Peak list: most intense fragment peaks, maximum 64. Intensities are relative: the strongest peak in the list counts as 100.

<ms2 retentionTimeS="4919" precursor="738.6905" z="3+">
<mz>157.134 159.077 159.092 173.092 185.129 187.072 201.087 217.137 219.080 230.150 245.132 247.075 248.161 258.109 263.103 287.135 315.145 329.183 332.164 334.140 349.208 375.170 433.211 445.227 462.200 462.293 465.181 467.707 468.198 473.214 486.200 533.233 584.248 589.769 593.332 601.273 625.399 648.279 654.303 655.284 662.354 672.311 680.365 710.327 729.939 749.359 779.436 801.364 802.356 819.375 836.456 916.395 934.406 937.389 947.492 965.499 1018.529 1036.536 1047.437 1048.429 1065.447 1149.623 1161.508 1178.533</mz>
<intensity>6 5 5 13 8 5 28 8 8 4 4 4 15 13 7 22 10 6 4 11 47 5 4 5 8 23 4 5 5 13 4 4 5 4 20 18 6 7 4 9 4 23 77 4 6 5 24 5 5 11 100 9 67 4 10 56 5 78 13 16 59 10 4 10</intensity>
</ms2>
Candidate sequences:
1. TGQWQAFDMIAEGVSMITTK (confident)
Elemental formula: C97H152N24O31S2
Calculated monoisotopic mass: 2213.0497 Da
Bond coverage: 17 of 19
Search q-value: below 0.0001
Protein's organism: Photorhabdus laumondii
Peaks accounted for: 157.134 = int(IA-CO); 159.077 = b2; 159.092 = Imm-W; 173.092 = int(AE-CO); 185.129 = int(IA); 187.072 = int(EG); 201.087 = int(AE); 217.137 = int(MI-CO); 219.080 = int(SM); 230.150 = y2-H2O; 245.132 = int(MI); 247.075 = int(DM); 248.161 = y2; 258.109 = int(AEG); 263.103 = int(FD); 287.135 = b3; 315.145 = int(QW); 332.164 = int(SMI); 334.140 = int(AFD); 349.208 = y3; 375.170 = int(GVSM); 433.211 = int(SMIT); 445.227 = a4; 462.200 = int(QAFD); 462.293 = y4; 465.181 = int(AFDM); 473.214 = b4; 584.248 = b5-NH3; 593.332 = y5; 601.273 = b5; 654.303 = b6-H2O; 655.284 = b6-NH3; 662.354 = y6-H2O; 672.311 = b6; 680.365 = y6; 779.436 = y7; 801.364 = b7-H2O; 802.356 = b7-NH3; 819.375 = b7; 836.456 = y8; 916.395 = b8-H2O; 934.406 = b8; 947.492 = y9-H2O; 965.499 = y9; 1018.529 = y10-H2O; 1036.536 = y10; 1047.437 = b9-H2O; 1048.429 = b9-NH3; 1065.447 = b9; 1149.623 = y11; 1161.508 = b10-NH3; 1178.533 = b10

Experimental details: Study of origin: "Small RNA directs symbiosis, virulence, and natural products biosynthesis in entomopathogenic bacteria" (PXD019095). The sample comes from Photorhabdus laumondii. Proteolytic enzyme: trypsin. Mass spectrometer used: Q Exactive.